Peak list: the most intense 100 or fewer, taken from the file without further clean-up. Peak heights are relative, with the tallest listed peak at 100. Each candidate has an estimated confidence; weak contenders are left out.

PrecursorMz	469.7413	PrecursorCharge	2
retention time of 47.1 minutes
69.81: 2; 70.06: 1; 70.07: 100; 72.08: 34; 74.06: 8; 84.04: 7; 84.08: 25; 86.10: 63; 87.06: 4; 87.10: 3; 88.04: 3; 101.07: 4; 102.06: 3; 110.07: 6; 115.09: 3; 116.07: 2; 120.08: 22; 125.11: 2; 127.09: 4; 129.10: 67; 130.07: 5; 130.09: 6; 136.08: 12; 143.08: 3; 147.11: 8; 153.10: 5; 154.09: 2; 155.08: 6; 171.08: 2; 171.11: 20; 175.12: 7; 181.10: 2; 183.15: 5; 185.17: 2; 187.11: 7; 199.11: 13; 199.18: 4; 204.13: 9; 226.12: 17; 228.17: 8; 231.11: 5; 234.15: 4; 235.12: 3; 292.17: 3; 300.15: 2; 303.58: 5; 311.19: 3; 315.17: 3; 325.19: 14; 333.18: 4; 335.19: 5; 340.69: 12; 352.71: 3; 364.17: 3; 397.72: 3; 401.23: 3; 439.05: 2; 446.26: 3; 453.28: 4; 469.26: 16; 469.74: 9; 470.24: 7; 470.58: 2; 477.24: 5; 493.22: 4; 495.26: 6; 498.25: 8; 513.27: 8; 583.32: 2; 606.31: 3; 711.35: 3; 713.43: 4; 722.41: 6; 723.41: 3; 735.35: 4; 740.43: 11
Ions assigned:
- y1, 147.11
- y2, 204.13
- y3, 333.18
- y4, 446.26
- y5, 583.32
- y5++, 292.17
- y6++, 340.69
- b4, 493.22
- b5, 606.31
- b6, 735.35
- y1-H2O, 129.10
- y1-NH3, 130.09
- y2-NH3, 187.11
- y3-H2O, 315.17
- a1, 84.04
- a2, 231.11
- prec++, 469.74
- PH internal, 235.12
- PHLE internal, 477.24
- Imm-P, 70.07
- Imm-K-NH3, 84.08
- Imm-L/I, 86.10
- Imm-Q, 101.07
- Imm-E, 102.06
- Imm-H, 110.07
- Imm-F, 120.08
- Imm-L/I iso1, 87.10
- prec++ iso1, 470.24
Best hit: (pyro)-QFPHLEGK, 99%
Modifications: cyclisation to pyroglutamate on the N-terminus
Share of listed intensity explained: 57%
Backbone bonds with an ion: 6 of 7
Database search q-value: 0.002
Organism: Bos taurus

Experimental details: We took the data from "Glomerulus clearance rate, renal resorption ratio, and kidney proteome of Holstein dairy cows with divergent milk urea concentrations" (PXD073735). In terms of species, the sample is from Bos taurus. The sample: strain: German Holstein; material: kidney cortex and medulla; medium: total mixed ration, 15% crude protein. Digestion was done with trypsin. Tandem mass spectra were obtained on Q Exactive HF.